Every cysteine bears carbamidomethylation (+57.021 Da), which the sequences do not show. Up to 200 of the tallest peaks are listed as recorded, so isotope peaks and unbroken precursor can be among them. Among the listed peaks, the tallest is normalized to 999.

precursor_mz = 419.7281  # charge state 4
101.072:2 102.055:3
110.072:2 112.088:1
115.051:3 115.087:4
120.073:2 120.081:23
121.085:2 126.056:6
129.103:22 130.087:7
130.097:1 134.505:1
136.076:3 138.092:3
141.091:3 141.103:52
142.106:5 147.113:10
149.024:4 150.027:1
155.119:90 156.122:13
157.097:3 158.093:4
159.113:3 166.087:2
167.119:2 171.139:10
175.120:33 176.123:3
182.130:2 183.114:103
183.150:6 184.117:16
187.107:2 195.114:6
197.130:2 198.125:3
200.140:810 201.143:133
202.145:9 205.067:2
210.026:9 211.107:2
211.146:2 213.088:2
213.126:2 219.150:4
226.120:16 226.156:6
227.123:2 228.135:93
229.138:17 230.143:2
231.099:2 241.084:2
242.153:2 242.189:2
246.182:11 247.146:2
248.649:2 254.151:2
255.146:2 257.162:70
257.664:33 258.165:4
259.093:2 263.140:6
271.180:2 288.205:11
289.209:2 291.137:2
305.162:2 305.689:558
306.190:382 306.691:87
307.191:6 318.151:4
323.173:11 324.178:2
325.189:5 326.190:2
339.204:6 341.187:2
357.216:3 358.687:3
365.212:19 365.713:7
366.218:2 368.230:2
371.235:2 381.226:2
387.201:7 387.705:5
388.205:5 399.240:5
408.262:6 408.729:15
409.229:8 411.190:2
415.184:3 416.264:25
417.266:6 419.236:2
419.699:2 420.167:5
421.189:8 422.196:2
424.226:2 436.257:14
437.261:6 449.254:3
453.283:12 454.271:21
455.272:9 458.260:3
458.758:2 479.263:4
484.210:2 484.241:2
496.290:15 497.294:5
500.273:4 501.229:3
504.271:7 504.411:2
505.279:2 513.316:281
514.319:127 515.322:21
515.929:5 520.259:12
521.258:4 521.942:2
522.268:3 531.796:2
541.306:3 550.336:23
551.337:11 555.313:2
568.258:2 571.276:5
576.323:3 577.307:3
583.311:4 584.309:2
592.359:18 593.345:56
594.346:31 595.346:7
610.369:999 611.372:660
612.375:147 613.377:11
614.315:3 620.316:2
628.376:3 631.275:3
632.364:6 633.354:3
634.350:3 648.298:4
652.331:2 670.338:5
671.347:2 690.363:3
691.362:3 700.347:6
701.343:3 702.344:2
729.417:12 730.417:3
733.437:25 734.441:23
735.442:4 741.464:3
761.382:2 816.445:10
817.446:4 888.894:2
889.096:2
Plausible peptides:
  IKEENFVSPKEEVK - 90%
Molecular formula: C75H122N18O25
Error: +0.3 ppm
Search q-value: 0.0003
Protein match: Insulin-like growth factor 2 mRNA-binding protein 3 (IGF2BP3, O00425)
Precursor neutral mass: 1674.883 Da
Order taken from the database: I1-K2
Peak identities:
147.113	y1
246.182	y2
504.271	y4
632.364	y5
729.417	y6
365.212	y6^2
816.445	y7
408.729	y7^2
458.260	y8^2
531.796	y9^2
242.189	b2
500.273	b4
614.315	b5
761.382	b6
129.103	y1-H2O
130.087	y1-NH3
357.216	y3-H2O
449.254	y8-H2O^2
102.055	immonium E
120.081	immonium F
121.085	immonium F+i
365.713	y6^2+i
366.218	y6^2+2i
409.229	y7^2+i
458.758	y8^2+i
505.279	y4+i
730.417	y6+i
817.446	y7+i
Further peaks fit a co-eluting peptide: NIPPQLR/2 at m/z 419.25, with y1 175.120, b2 228.135, y2 288.205, b3 325.189, y3 416.264, y4 513.316, y5 610.369

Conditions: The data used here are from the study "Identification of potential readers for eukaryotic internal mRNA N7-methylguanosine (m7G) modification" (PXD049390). Species: Homo sapiens. The sample: strain: HepG2; material: cell lysate; extract: biotinylated RNA probe streptavidin pull-down; fraction: gel band 04. enzyme=trypsin. The instrument was Orbitrap Fusion Lumos.